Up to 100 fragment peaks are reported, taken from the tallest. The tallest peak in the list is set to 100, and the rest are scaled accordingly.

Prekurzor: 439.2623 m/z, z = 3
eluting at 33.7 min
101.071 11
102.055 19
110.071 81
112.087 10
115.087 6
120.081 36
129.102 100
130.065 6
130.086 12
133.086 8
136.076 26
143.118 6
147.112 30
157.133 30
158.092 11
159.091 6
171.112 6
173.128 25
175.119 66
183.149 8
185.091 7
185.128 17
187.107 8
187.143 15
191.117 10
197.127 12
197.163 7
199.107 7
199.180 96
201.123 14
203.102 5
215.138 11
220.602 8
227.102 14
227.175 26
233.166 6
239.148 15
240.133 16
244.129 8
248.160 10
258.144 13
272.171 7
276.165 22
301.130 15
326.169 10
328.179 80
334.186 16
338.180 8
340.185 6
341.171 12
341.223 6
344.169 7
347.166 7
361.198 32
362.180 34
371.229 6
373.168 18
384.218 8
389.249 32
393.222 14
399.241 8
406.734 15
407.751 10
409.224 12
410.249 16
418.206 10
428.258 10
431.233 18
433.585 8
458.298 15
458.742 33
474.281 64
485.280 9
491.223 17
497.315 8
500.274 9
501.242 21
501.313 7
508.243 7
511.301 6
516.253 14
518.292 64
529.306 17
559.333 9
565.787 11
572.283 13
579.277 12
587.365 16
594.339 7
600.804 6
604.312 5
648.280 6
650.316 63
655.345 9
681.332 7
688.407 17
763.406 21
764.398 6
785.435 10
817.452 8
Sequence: KLEKETIIWR, probability 90%
Chemical formula: C61H102N16O16
Monoisotopic mass: 1314.7660 Da
Precursor error: -0.7 ppm
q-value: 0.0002
From protein: Gamma-taxilin (TXLNG, Q9NUQ3)
Taxon: Homo sapiens
Order taken from the database: L2-E3
Fragment annotation: 102.055 is immonium E; 112.087 is immonium R-NH3; 158.092 is y1-NH3; 159.091 is immonium W; 175.119 is y1; 344.169 is y2-NH3; 361.198 is y2; 371.229 is b3; 433.585 is precursor-NH3+++; 474.281 is y3; 587.365 is y4; 594.339 is y9++; 688.407 is y5; 817.452 is y6

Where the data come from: Sample: Homo sapiens. The sample: strain: HEK293; material: cell lysate; extract: GFP-Trap affinity pull-down. The protease here was trypsin. The mass spectrometer used was Q Exactive HF-X, with HCD as the fragmentation method.